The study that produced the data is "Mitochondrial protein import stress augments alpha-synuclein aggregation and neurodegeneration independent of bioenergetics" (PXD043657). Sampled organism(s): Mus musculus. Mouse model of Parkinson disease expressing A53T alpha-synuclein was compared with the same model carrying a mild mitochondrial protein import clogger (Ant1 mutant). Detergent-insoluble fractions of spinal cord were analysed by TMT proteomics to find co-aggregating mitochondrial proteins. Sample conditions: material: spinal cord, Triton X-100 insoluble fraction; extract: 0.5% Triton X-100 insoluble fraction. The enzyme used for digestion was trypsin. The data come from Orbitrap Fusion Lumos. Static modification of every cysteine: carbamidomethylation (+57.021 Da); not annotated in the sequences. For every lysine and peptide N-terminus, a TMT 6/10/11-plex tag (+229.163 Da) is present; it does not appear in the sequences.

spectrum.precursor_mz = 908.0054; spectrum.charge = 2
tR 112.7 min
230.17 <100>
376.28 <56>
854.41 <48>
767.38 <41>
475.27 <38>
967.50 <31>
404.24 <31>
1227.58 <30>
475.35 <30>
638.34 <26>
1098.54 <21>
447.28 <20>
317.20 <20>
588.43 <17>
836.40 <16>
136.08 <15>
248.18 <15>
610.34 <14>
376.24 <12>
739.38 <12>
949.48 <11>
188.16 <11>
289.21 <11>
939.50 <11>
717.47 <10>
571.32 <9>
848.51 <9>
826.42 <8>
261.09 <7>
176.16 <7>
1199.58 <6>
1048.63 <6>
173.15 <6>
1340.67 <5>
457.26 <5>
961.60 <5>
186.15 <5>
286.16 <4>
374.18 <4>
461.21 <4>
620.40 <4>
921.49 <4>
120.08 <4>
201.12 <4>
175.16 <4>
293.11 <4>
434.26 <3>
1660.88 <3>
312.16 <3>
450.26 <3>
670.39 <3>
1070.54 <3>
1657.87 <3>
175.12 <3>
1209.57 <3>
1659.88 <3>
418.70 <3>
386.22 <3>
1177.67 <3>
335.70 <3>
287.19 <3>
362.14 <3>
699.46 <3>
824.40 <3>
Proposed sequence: SSAYESLMEIVK
Confidence: near certain, 99%
Modifications: only the fixed ones | Elemental formula: C75[13C]8H137N15[15N]2O25S | Theoretical neutral mass: 1813.9901 Da | Precursor mass error: +3.4 ppm | Cleavages seen: 11 of 11
Fragment annotation: immonium Y (136.08); internal SL (201.12); whole tag (230.17); internal ME (261.09); a1 (289.21); internal YE (293.11); b1 (317.20); internal LME (374.18); a2 (376.24); y1 (376.28); b2-H2O (386.22); b2 (404.24); a3 (447.28); b3-H2O (457.26); internal ESLM (461.21); b3 (475.27); y2 (475.35); y3 (588.43); a4 (610.34); b4 (638.34); y4-H2O (699.46); y4 (717.47); a5 (739.38); b5 (767.38); a6 (826.42); b6-H2O (836.40); y5 (848.51); b6 (854.41); a7 (939.50); b7-H2O (949.48); y6 (961.60); b7 (967.50); y7 (1048.63); a8 (1070.54); b8 (1098.54); y8 (1177.67); a9 (1199.58); b9-H2O (1209.57); b9 (1227.58); b10 (1340.67)